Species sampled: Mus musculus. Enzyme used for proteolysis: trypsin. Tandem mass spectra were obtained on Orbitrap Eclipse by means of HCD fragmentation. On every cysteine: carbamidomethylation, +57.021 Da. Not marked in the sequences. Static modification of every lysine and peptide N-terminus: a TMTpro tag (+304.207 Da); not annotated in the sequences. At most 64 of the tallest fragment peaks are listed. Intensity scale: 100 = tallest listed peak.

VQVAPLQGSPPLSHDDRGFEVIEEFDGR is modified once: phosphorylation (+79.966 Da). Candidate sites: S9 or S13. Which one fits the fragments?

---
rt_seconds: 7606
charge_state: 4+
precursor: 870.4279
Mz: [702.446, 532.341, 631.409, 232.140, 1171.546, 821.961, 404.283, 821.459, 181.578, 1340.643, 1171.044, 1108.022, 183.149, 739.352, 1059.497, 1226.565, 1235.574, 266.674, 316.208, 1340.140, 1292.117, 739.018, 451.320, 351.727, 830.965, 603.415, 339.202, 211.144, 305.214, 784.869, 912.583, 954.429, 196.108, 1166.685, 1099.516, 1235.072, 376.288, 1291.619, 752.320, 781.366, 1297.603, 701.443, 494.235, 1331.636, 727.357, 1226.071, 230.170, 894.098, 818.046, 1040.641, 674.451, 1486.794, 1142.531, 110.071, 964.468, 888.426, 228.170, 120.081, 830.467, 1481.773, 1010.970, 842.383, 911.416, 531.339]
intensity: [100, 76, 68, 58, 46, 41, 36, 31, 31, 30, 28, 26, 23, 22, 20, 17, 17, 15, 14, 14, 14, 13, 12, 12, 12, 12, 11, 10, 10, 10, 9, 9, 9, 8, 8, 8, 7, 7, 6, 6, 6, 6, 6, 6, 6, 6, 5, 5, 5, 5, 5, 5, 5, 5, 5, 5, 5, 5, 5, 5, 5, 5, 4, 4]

For y19 3+ at 739.018, y18 2+ at 1059.497 and y19 2+ at 1108.022, S9 gives a match and placement on S13 gives none. The position is S9, as in VQVAPLQGS(+79.97)PPLSHDDRGFEVIEEFDGR.

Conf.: 99%
Annotated peaks:
110.071  Imm-H
120.081  Imm-F
183.149  int. PL-CO
211.144  int. PL
232.140  y2
305.214  intact tag
339.202  int. PLQ
376.288  a1
404.283  b1
494.235  y4
532.341  b2
603.415  a3
631.409  b3
674.451  a4
702.446  b4
727.357  y12 2+
739.018  y19 3+
739.352  y19 3+ 13C
752.320  y6
784.869  y13 2+
842.383  y14 2+
912.583  b6
954.429  y16 2+
964.468  y8
1010.970  y17 2+
1040.641  b7
1059.497  y18 2+
1099.516  y19-NH3 2+
1108.022  y19 2+
1142.531  y20-H3PO4 2+
1166.685  b9-H3PO4
1171.044  y21-H3PO4 2+
1171.546  y21-H3PO4 2+ 13C
1235.072  y22-H3PO4 2+
1235.574  y22-H3PO4 2+ 13C
1291.619  y23-H3PO4 2+
1292.117  y23-H3PO4 2+ 13C
1297.603  y11
1340.140  y24-H3PO4 2+
1340.643  y24-H3PO4 2+ 13C